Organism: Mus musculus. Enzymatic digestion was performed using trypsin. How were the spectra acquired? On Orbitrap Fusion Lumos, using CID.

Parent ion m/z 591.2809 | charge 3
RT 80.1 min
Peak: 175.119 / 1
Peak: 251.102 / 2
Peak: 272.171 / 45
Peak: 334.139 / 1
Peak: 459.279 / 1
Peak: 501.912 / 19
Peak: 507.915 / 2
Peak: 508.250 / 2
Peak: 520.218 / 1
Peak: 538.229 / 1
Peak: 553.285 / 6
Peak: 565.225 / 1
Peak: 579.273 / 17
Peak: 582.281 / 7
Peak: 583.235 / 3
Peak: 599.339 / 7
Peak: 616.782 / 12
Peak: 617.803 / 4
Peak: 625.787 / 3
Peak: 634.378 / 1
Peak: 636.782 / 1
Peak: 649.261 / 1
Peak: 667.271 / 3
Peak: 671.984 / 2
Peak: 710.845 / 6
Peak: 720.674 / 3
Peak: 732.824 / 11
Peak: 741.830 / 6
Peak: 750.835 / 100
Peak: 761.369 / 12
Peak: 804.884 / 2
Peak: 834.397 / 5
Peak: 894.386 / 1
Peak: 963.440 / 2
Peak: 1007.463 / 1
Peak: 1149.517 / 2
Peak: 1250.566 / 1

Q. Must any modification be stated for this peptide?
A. No modification to report.

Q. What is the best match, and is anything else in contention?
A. YSTWEPEEHILDPR
Reliability: 0.99
Lower-ranked matches: -

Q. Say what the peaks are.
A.
y1 175.12
b2 251.10
y2 272.17
b3-18 334.14
y12^3 507.92
y12^3 iso1 508.25
b4-18 520.22
b4 538.23
y9^2 553.29
y10^2 617.80
b10^2 636.78
b5-18 649.26
b5 667.27
y11^2 710.85
b12-18^2 741.83
b12^2 750.84
y12^2 761.37
y13^2 804.88